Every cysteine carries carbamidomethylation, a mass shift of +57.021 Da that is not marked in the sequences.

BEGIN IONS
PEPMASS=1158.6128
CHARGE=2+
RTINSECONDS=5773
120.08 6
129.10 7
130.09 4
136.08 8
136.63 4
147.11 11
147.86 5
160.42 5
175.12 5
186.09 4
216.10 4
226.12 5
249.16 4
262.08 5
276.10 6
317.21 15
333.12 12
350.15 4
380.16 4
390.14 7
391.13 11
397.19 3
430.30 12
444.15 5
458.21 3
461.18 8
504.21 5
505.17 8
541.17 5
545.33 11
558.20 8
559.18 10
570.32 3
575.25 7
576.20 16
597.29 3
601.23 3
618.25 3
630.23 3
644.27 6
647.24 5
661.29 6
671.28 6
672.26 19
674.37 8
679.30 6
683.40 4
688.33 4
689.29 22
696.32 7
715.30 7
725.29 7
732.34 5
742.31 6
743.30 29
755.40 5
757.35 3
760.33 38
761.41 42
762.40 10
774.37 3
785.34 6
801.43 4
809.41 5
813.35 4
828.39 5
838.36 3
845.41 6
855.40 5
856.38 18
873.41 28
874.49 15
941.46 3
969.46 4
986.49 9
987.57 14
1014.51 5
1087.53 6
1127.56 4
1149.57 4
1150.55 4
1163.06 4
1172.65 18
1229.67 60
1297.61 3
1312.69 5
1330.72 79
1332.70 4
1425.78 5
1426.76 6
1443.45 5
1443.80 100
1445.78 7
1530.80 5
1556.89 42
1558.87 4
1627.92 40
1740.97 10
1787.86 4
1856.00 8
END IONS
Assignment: ANM[Oxidation]QDLAILTGGQLISEDLGLK
Posterior probability: 0.99
Competing matches: none
Elemental formula: C99H170N26O35S
Intensity explained: 77%
Bond coverage: 18 of 21
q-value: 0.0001
Measured neutral mass: 2315.211 Da
Interpreted peaks:
* 129.10 = y1-H2O+
* 130.09 = y1-NH3+
* 147.11 = y1+
* 186.09 = b2+
* 216.10 = int. TGG
* 262.08 = int. NM[Oxidation]
* 276.10 = int. M[Oxidation]Q
* 317.21 = y3+
* 333.12 = b3+
* 390.14 = int. NM[Oxidation]Q
* 391.13 = int. M[Oxidation]QD
* 430.30 = y4+
* 444.15 = b4-NH3+
* 461.18 = b4+
* 504.21 = int. M[Oxidation]QDL
* 505.17 = int. NM[Oxidation]QD
* 545.33 = y5+
* 558.20 = b5-H2O+
* 559.18 = b5-NH3+
* 576.20 = b5+
* 661.29 = a6+
* 671.28 = b6-H2O+
* 672.26 = b6-NH3+
* 674.37 = y6+
* 689.29 = b6+
* 742.31 = b7-H2O+
* 743.30 = b7-NH3+
* 760.33 = b7+
* 761.41 = y7+
* 809.41 = b8-CH4SO+
* 845.41 = a8+
* 855.40 = b8-H2O+
* 856.38 = b8-NH3+
* 873.41 = b8+
* 874.49 = y8+
* 969.46 = b9-NH3+
* 986.49 = b9+
* 987.57 = y9+
* 1087.53 = b10+
* 1172.65 = y11+
* 1229.67 = y12+
* 1312.69 = y13-H2O+
* 1330.72 = y13+
* 1425.78 = y14-H2O+
* 1426.76 = y14-NH3+
* 1443.80 = y14+
* 1556.89 = y15+
* 1627.92 = y16+
* 1856.00 = y18+

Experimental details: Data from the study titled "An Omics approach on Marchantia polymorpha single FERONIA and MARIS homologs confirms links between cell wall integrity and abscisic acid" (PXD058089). The sample was sourced from Marchantia polymorpha. Conditions of this sample: run type: fraction series; material: thallus with rhizoids; pooled conditions: Tak-1, Tak-2, Mpfer-1, Mpmri-1; extract: strong cation exchange fractionation; fraction: SCX fraction 7. Cleaved with trypsin. These are HCD spectra acquired on Q Exactive Plus.